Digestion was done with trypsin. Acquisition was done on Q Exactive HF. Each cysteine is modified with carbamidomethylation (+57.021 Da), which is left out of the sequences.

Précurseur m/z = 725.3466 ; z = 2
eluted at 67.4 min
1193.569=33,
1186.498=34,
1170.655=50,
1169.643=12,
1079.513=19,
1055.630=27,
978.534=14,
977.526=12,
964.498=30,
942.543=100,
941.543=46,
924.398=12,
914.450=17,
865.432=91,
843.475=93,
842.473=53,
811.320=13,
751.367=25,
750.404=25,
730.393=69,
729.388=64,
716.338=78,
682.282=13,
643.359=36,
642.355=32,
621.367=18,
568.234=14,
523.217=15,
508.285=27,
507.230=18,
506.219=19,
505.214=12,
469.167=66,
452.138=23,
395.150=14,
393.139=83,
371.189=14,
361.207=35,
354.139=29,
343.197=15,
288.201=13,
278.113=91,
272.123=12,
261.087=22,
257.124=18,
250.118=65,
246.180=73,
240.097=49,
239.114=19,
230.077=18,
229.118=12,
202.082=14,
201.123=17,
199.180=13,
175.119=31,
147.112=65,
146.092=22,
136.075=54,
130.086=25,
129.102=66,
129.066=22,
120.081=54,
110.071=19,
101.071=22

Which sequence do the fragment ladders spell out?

A neutral mass of 1448.679 Da follows from the precursor at m/z 725.3466 with charge 2+.

y series from the C-terminal end, starting value H2O + H+ (19.018):
y1 147.112: +128.094 = K
y2 246.180: +99.068 = V
y3 361.207: +115.027 = D
y4 508.285: +147.078 = F
y5 621.367: +113.082 = L/I
y6 750.404: +129.037 = E
y7 865.432: +115.028 = D
y8 964.498: +99.066 = V
y9 1079.513: +115.015 = D
y10 1193.569: +114.056 = N
Last y -> MH+ (whole peptide): 256.12 = possibly Q + Q

From these steps alone: <256.12>NDVDELFDVK. Leu and Ile weigh the same, so both are written L.

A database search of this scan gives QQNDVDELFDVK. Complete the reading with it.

256.12 Da is QQ, whose residues add up to 256.117.
Its calculated mass is 1448.678 Da, and the precursor gives 1448.679.

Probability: 99%
Labelled peaks:
mz,ion
147.112,y1
246.180,y2
361.207,y3
508.285,y4
621.367,y5
750.404,y6
865.432,y7
964.498,y8
1079.513,y9
1193.569,y10
257.124,b2
129.102,y1-H2O
130.086,y1-NH3
343.197,y3-H2O
239.114,b2-H2O
240.097,b2-NH3
354.139,b3-NH3
469.167,b4-NH3
568.234,b5-NH3
682.282,b6-H2O
811.320,b7-H2O
924.398,b8-H2O
1186.498,b10-H2O
101.071,a1
716.338,parent-H2O++
120.081,imm(F)
Further peaks fit a co-eluting peptide: NYDIVLSPQEIR, charge 2, m/z 723.88; its peaks: y1 175.119, b2 278.113, y2 288.201, b3 393.139, y5 642.355, y6 729.388, y7 842.473, y8 941.543